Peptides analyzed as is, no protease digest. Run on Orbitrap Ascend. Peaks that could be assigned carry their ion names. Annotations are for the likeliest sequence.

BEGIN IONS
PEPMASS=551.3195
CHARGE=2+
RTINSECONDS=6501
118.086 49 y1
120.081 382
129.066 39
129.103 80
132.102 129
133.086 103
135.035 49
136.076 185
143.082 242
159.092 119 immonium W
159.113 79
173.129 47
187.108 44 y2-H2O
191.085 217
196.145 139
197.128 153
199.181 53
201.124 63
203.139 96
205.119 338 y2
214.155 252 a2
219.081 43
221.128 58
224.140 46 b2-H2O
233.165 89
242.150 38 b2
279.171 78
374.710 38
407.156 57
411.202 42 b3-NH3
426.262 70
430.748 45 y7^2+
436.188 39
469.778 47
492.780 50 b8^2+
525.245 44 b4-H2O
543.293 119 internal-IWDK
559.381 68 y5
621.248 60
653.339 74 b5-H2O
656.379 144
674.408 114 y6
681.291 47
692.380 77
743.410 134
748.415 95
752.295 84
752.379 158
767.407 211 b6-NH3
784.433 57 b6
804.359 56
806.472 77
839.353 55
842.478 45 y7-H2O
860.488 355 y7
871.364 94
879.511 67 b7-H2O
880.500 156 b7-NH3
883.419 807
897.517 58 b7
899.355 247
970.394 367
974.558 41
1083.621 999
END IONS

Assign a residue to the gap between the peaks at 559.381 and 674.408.
The spacing of 115.027 matches aspartate (D), whose residue mass is 115.027.

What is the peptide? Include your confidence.
QIWDKILSV
How sure: 99%
Probable second peptide in the scan: SMMDRMFAL (2+), giving y1 (132.102) | y2 (203.139) | b2 (219.081) | b5 (621.248) | y6 (752.379) | y7 (883.419) | b7 (899.355) | b8 (970.394)